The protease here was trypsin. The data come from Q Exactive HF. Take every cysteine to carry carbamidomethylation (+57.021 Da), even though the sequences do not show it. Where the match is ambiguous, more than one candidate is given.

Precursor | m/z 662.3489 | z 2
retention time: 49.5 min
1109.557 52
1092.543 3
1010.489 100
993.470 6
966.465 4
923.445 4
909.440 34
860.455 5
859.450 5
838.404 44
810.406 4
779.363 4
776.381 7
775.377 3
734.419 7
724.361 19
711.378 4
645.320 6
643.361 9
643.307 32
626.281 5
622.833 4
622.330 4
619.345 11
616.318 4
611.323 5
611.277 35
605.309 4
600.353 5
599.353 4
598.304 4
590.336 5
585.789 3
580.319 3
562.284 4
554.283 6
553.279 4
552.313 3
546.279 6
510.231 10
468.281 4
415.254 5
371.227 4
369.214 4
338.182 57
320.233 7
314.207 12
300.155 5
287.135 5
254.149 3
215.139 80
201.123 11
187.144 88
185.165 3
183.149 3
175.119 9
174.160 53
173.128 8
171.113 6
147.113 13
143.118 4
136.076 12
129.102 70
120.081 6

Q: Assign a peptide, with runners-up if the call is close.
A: {"TLVTANLTGDYR": 0.99}

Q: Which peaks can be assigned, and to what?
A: 136.076 [imm. Y] | 173.128 [int VT-CO] | 175.119 [y1] | 187.144 [a2] | 201.123 [int VT] | 215.139 [b2] | 287.135 [int TAN] | 314.207 [b3] | 338.182 [y2] | 415.254 [b4] | 468.281 [b5-H2O] | 510.231 [y4] | 546.279 [y10-H2O(2+)] | 611.277 [y5] | 724.361 [y6] | 838.404 [y7] | 909.440 [y8] | 993.470 [y9-NH3] | 1010.489 [y9] | 1109.557 [y10]

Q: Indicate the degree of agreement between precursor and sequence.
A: That is an error of +0.2 ppm, since the calculated m/z is 662.3488.

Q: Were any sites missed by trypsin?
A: No.